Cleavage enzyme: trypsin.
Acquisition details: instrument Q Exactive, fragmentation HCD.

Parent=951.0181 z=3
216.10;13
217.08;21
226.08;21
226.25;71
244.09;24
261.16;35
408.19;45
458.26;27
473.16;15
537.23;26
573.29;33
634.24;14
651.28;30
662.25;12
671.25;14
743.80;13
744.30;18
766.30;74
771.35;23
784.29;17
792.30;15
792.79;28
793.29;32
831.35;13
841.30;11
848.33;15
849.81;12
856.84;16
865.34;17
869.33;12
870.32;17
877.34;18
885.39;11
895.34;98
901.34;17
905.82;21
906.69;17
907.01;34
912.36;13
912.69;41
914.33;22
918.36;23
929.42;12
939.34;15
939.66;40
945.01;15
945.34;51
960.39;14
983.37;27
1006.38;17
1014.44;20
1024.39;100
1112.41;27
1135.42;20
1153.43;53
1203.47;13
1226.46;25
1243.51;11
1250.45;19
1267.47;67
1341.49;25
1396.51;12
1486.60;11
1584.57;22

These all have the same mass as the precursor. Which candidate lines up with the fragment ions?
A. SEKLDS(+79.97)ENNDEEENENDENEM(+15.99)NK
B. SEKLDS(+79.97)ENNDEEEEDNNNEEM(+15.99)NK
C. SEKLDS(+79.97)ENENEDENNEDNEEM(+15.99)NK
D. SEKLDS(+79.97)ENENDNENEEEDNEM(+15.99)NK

D; SEKLDS(+79.97)ENENDNENEEEDNEM(+15.99)NK.

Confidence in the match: almost certain
Peak labels:
mz,ion
216.10,int EN-CO
217.08,b2
226.08,int EN-H2O
244.09,int EN
261.16,y2
408.19,y3
458.26,b4
473.16,int NEND
537.23,y4
573.29,b5
634.24,y10^2+
651.28,y5
671.25,b11^2+
743.80,b13-H3PO4^2+
744.30,b13-H3PO4^2+ iso1
766.30,y6
771.35,b7-H3PO4
792.79,b13^2+
793.29,b13^2+ iso1
831.35,y7-CH4SO
841.30,b14-NH3^2+
849.81,b14^2+
865.34,b15-H3PO4^2+
869.33,b7
870.32,y14^2+
877.34,y7-H2O
885.39,b8-H3PO4
895.34,y7
905.82,b15-NH3^2+
914.33,b15^2+
918.36,p-H3PO4^3+
945.01,p-H2O^3+
945.34,p-NH3^3+
960.39,y8-CH4SO
983.37,b8
1006.38,y8-H2O
1014.44,b9-H3PO4
1024.39,y8
1112.41,b9
1135.42,y9-H2O
1153.43,y9
1203.47,y10-CH4SO
1226.46,b10
1243.51,b11-H3PO4
1250.45,y10-NH3
1267.47,y10
1341.49,b11
1396.51,y11
1486.60,b13-H3PO4
1584.57,b13